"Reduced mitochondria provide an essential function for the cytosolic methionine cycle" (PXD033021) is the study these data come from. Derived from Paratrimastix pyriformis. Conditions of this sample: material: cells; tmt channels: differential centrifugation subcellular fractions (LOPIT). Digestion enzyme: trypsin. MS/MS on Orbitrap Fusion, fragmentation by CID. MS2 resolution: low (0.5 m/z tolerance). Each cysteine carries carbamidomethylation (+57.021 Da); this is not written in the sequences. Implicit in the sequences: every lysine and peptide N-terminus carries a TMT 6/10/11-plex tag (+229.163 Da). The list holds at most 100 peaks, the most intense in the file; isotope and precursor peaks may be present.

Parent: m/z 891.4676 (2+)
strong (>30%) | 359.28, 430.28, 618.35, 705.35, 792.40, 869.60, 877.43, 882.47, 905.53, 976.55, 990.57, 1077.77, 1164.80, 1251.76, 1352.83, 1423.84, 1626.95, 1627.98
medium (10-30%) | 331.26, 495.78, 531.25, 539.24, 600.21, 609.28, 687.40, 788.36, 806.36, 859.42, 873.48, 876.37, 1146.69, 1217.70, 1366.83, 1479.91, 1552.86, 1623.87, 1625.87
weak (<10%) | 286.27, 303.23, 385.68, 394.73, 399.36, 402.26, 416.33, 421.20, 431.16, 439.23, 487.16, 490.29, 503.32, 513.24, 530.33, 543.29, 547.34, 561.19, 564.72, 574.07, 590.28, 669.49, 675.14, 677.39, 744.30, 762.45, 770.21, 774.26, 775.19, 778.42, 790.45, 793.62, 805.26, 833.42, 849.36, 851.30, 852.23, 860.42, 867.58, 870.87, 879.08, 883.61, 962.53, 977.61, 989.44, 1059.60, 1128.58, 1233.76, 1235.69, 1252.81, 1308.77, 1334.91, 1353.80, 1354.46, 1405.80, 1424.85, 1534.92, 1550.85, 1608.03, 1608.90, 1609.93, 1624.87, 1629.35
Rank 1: EATSSTAISSAMLAGR
Probability correct: 99%
Molecular formula: C70[13C]4H129N20[15N]O27S
Theoretical neutral mass: 1780.9192 Da
Error: +0.8 ppm
Matched intensity: 72%
Bonds covered: 13 of 15
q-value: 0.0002
Stretches of unproven order: S9-A11
Fragment annotation: 882.47 p-H2O^2, 1423.84 y15, 877.43 b7, 1251.76 y13, 1352.83 y14, 792.40 y8, 1077.77 y11, 1164.80 y12, 990.57 b8, 430.28 b2, 705.35 y7 or b5, 359.28 b1, 618.35 y6 or b4, 976.55 y10, 905.53 y9, 806.36 b6, 531.25 b3, 1366.83 b12, 859.42 b7-H2O, 331.26 a1, 788.36 b6-H2O, 687.40 b5-H2O or y7-H2O, 539.24 y11^2, 1146.69 b10-H2O or y12-H2O, 600.21 b4-H2O or y6-H2O, 1217.70 b11-H2O, 1479.91 b13, 1235.69 b11, 860.42 b7-H2O 13C, 1608.03 b15, 503.32 a3, 574.07 y12-H2O^2, 402.26 a2, 1550.85 b14, 547.34 y5, 677.39 a5, 778.42 a6, 1424.85 y15 13C, 513.24 b3-H2O, 962.53 a8, 1252.81 y13 13C, 1353.80 y14 13C, 416.33 y4, 590.28 a4, 303.23 y3, 1608.90 b15 13C, 849.36 a7, 399.36 y4-NH3, 1233.76 y13-H2O, 1405.80 y15-H2O, 977.61 y10 13C, 431.16 b2 13C, 286.27 y3-NH3